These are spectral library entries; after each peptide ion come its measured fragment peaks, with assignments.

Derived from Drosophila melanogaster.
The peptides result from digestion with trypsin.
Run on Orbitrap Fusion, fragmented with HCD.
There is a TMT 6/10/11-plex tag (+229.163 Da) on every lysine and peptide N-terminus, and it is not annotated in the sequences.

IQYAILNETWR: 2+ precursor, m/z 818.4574
158.092 / 7 = y1-NH3
159.092 / 16 = immonium W
175.119 / 30 = y1
176.160 / 5
186.153 / 4
188.160 / 7
228.134 / 4 = internal LN
230.170 / 100 = whole tag
244.093 / 5 = internal NE
260.139 / 5 = internal TW-CO
288.134 / 6 = internal TW
292.129 / 5 = internal QY
299.150 / 3
315.259 / 37 = a1
327.130 / 3 = internal NET-H2O
327.145 / 5
343.254 / 38 = b1
344.171 / 12 = y2-NH3
345.140 / 3 = internal NET
348.191 / 2 = internal YAI
353.210 / 3
357.176 / 3 = internal LNE
361.198 / 8 = y2
363.166 / 8 = internal QYA
376.275 / 4
431.228 / 2
443.318 / 5 = a2
445.219 / 4 = y3-NH3
459.224 / 3
462.246 / 18 = y3
471.312 / 36 = b2
476.250 / 5 = internal QYAI
591.288 / 4 = y4
606.381 / 10 = a3
634.376 / 23 = b3
677.418 / 5 = a4
688.304 / 5 = y5-NH3
705.333 / 7 = y5
705.413 / 44 = b4
746.388 / 3
747.391 / 3
790.502 / 4
796.944 / 3
809.950 / 3 = p-NH3++
810.447 / 4 = p-NH3++ 13C
860.474 / 3
931.500 / 7 = y7
931.581 / 12 = b6
1002.536 / 13 = y8
1045.624 / 6 = b7
1165.599 / 13 = y9
1166.602 / 16 = y9 13C
1174.667 / 5 = b8
1175.669 / 6 = b8 13C
1276.639 / 6 = y10-NH3
1277.638 / 6 = y10-NH3 13C
1293.658 / 17 = y10
1294.661 / 26 = y10 13C
1406.742 / 4
1407.744 / 8
1461.756 / 4
1477.779 / 9
1478.780 / 28
1479.781 / 33
Confidence: secure

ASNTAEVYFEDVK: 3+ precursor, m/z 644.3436
120.081 / 22 = immonium F
136.076 / 33 = immonium Y
175.119 / 3
201.087 / 3 = internal AE
230.170 / 30 = whole tag
235.144 / 3
248.181 / 3
249.123 / 5 = internal FE-CO
277.118 / 4 = internal FE
283.144 / 10 = internal YF-CO
288.171 / 3
293.163 / 6
301.207 / 4 = b1
302.168 / 3
311.139 / 3 = internal YF
312.184 / 2
328.681 / 6
334.171 / 3
337.687 / 5
343.254 / 2
367.229 / 5
376.275 / 48 = y1
388.239 / 4 = b2
392.145 / 4 = internal FED
393.203 / 2
402.208 / 3
433.297 / 2
447.313 / 4
448.227 / 10
475.344 / 34 = y2
486.302 / 2
497.761 / 5
502.282 / 9 = b3
514.297 / 4
518.349 / 3
559.304 / 3
575.335 / 4 = a4
585.319 / 8 = b4-H2O
590.371 / 31 = y3
603.330 / 24 = b4
613.338 / 3
622.343 / 20
632.328 / 2
632.393 / 5
646.372 / 5 = a5
656.355 / 2 = b5-H2O
674.367 / 27 = b5
701.403 / 6 = y4-H2O
719.413 / 27 = y4
721.321 / 3
775.415 / 14 = a6
802.407 / 3
803.409 / 100 = b6
866.482 / 20 = y5
874.483 / 5 = a7
886.421 / 2
895.447 / 3
902.478 / 36 = b7
1029.545 / 8 = y6
1037.547 / 2 = a8
1065.541 / 7 = b8
1086.555 / 2
1088.561 / 2
1249.758 / 5
Confidence: secure

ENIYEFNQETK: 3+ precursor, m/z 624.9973
120.081 / 58 = immonium F
132.077 / 3
136.076 / 52 = immonium Y
175.119 / 3
209.056 / 3
213.087 / 2
217.097 / 3
226.082 / 6
230.170 / 44 = whole tag
231.112 / 8
240.098 / 2
241.082 / 3
243.108 / 5 = internal NQ
245.091 / 2
248.180 / 7
249.123 / 3
259.107 / 3
262.118 / 7 = internal FN
265.118 / 3 = internal YE-CO
273.212 / 2
293.113 / 6 = internal YE
331.217 / 5 = a1
358.710 / 7 = y4-H2O++
359.212 / 18 = b1
373.150 / 5
376.275 / 54 = y1
398.213 / 2
402.254 / 2
407.218 / 4
433.297 / 3
445.260 / 7 = a2
457.171 / 3
459.312 / 4 = y2-H2O
473.255 / 68 = b2
477.323 / 90 = y2
558.344 / 47 = a3
586.339 / 100 = b3
588.355 / 12 = y3-H2O
593.881 / 11
606.365 / 43 = y3
643.360 / 2
699.386 / 4
716.415 / 4 = y4-H2O
717.396 / 14 = y4-NH3
721.408 / 10 = a4
734.424 / 16 = y4
744.409 / 3
749.402 / 49 = b4
813.430 / 3
814.411 / 3
831.441 / 6 = y5-NH3
842.408 / 2
843.412 / 3
848.467 / 7 = y5
850.450 / 16 = a5
878.445 / 71 = b5
979.510 / 5
995.535 / 2 = y6
997.518 / 4 = a6
998.522 / 4 = a6 13C
1025.513 / 9 = b6
1026.517 / 11 = b6 13C
1139.556 / 3 = b7
1140.558 / 5
Confidence: secure

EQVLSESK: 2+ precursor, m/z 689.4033
158.136 / 2
173.150 / 3
175.157 / 3
176.160 / 7
183.113 / 2
186.153 / 3
188.160 / 8
200.140 / 3 = internal QV-CO
228.135 / 3 = internal QV
229.167 / 2
230.170 / 100 = whole tag
248.181 / 2
258.109 / 1
306.178 / 2
313.244 / 2
330.142 / 2
330.270 / 2
331.218 / 28 = a1
341.218 / 2 = internal QVL
359.213 / 59 = b1
376.240 / 5
376.276 / 24 = y1
445.298 / 1 = y2-H2O
459.277 / 17 = a2
463.308 / 45 = y2
486.270 / 2
487.272 / 85 = b2
522.256 / 3
558.346 / 30 = a3
574.341 / 3 = y3-H2O
585.357 / 2
586.341 / 58 = b3
592.352 / 18 = y3
634.342 / 1
635.341 / 2
661.374 / 4 = y4-H2O
671.430 / 8 = a4
674.400 / 2
678.381 / 1
679.384 / 54 = y4
699.425 / 40 = b4
734.411 / 1
758.462 / 3 = a5
768.447 / 4 = b5-H2O
774.457 / 3 = y5-H2O
786.458 / 18 = b5
792.468 / 47 = y5
887.506 / 5 = a6
891.537 / 17 = y6
897.490 / 5 = b6-H2O
915.501 / 16 = b6
974.539 / 1 = a7
1001.587 / 2 = y7-H2O
1002.533 / 5 = b7
1002.577 / 3 = y7-NH3
1019.597 / 13 = y7
1020.544 / 7
1063.546 / 1
1130.629 / 2
1148.639 / 9
1201.666 / 2
1202.660 / 5
1219.676 / 19
1220.675 / 46
Confidence: secure

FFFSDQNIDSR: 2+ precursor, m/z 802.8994
120.081 / 4 = immonium F
158.093 / 7 = y1-NH3
175.119 / 13 = y1
175.156 / 1
176.160 / 3
186.153 / 2
188.160 / 4
200.139 / 1
202.119 / 1
203.066 / 2 = internal SD
226.082 / 1
227.114 / 2
229.167 / 1
230.170 / 44 = whole tag
232.140 / 1
243.109 / 2 = internal QN
244.093 / 2 = internal DQ
244.140 / 3 = y2-H2O
245.124 / 8 = y2-NH3
262.151 / 100 = y2
267.149 / 2 = internal FF-CO
295.144 / 2 = internal FF
331.125 / 1 = internal SDQ
341.109 / 1
342.141 / 2
349.244 / 16 = a1
358.136 / 1 = internal DQN
360.151 / 4 = y3-NH3
377.178 / 4 = y3
377.239 / 28 = b1
445.168 / 2 = internal SDQN
478.194 / 1 = internal FSDQ
490.262 / 2 = y4
496.313 / 7 = a2
524.307 / 21 = b2
558.252 / 1
587.279 / 3 = y5-NH3
604.306 / 2 = y5
643.381 / 5 = a3
671.376 / 13 = b3
714.354 / 5 = y6-H2O
715.336 / 5 = y6-NH3
730.414 / 2 = a4
732.365 / 24 = y6
740.397 / 2 = b4-H2O
758.408 / 8 = b4
793.895 / 2 = p-H2O++
847.392 / 3 = y7
855.425 / 1 = b5-H2O
873.436 / 26 = b5
890.462 / 2
934.424 / 6 = y8
973.499 / 2 = a6
1001.494 / 7 = b6
1081.492 / 7 = y9
1087.542 / 2 = a7
1115.537 / 9 = b7
1228.559 / 8 = y10
1343.649 / 5 = b9
1375.630 / 3
1429.646 / 2
1430.646 / 2
1446.667 / 5
1447.667 / 11
Confidence: secure